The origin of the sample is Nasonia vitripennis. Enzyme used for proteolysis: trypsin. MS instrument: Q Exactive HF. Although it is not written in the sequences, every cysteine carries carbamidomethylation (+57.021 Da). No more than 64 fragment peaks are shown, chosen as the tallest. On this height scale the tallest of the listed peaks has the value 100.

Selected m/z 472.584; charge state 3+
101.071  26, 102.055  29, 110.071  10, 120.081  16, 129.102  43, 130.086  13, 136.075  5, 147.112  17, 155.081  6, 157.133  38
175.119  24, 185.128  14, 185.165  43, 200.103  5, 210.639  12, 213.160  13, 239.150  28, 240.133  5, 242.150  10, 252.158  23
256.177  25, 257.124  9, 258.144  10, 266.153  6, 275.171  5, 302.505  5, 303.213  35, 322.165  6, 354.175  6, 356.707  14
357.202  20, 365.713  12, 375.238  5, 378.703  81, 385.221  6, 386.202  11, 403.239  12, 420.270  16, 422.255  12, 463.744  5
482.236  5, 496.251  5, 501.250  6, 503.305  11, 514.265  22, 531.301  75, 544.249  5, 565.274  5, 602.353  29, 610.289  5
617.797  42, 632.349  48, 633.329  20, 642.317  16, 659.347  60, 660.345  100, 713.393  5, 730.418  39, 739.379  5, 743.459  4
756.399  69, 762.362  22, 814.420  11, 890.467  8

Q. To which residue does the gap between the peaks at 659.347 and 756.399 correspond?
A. That is a gap of 97.052, so it matches proline (P) (residue mass 97.053).

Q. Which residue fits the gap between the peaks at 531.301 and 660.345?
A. A residue mass of 129.043, that of glutamate (E), matches the observed gap of 129.044.

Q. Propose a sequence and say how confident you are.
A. {"VRFQEPGAQQQK": 0.99}

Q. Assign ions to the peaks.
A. Imm-Q (101.071); Imm-E (102.055); b2-NH3++ (120.081); y1-H2O+ (129.102); y1-NH3+ (130.086); y1+ (147.112); internal PG (155.081); internal AQ (200.103); b2-NH3+ (239.150); b2+ (256.177); internal QQ (257.124); y2-NH3+ (258.144); b4++ (266.153); y2+ (275.171); b5-NH3++ (322.165); internal PGAQ (354.175); y7++ (378.703); y3-H2O+ (385.221); y3-NH3+ (386.202); internal PGAQQ (482.236); a4+ (503.305); y4-NH3+ (514.265); b4+ (531.301); internal PGAQQQ (610.289); a5+ (632.349); y6-NH3+ (642.317); y6+ (659.347); b5+ (660.345); y7+ (756.399); b7+ (814.420)

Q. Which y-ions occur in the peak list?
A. y1, y2, y6 and y7.

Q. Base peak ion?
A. m/z 660.345 is assigned as b5+, that is, the first 5 residues (VRFQE), charge 1+.

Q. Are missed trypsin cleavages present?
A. After R2; 1 in total.